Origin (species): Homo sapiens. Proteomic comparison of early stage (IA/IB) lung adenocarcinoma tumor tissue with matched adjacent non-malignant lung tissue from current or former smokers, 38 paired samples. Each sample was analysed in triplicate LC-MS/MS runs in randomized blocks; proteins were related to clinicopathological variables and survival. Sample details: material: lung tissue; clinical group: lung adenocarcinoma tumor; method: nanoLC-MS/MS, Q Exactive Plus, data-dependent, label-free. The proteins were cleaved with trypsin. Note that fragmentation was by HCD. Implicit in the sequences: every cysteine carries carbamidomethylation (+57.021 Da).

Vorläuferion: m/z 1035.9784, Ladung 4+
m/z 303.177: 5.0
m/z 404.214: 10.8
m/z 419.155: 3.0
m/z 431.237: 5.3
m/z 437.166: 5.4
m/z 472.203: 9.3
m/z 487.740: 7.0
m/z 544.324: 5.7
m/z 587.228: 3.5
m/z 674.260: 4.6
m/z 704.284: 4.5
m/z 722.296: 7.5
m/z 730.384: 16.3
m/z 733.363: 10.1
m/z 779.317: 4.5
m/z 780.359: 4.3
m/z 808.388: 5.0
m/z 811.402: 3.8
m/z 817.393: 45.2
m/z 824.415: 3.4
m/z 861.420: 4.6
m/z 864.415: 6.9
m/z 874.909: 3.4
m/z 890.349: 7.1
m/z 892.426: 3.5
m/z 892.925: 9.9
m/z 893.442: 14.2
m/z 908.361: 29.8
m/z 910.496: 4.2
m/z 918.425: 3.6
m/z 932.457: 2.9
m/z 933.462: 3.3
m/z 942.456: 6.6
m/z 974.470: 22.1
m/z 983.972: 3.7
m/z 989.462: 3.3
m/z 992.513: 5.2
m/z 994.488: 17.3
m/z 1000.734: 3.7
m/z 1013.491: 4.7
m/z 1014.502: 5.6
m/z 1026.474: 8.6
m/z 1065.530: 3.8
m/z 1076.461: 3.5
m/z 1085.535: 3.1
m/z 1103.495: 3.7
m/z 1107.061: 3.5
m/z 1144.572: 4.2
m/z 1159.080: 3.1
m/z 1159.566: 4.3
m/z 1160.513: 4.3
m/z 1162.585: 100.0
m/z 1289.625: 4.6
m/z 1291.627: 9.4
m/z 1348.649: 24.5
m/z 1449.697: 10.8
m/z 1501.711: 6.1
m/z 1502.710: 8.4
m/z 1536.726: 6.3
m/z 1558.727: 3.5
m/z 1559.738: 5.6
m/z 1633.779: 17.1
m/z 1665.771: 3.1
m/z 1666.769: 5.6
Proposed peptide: (carb)-GCLDEETSRALSAPRADAKAYSDPSTGEPATYGELQQR (85%)
Modifications: carbamylation on the N-terminus
Chemical formula: C171H270N52O66S
Calculated mass: 4139.9090 Da
Share of listed intensity explained: 56%
Bond coverage: 15 of 37
Organism: Homo sapiens
Neutral mass: 4139.884 Da
Labelled peaks:
y2	303.18
y3	431.24
internal AYSD	437.17
internal PSTGE	472.20
y4	544.32
y6	730.38
y15-H2O++	808.39
y15++	817.39
y16++	874.91
y7	893.44
y17++	918.43
y8	994.49
y19-H2O++	1026.47
y9	1065.53
y10-H2O	1144.57
y10	1162.59
y11	1291.63
y12	1348.65
y13	1449.70
y14	1536.73
y15	1633.78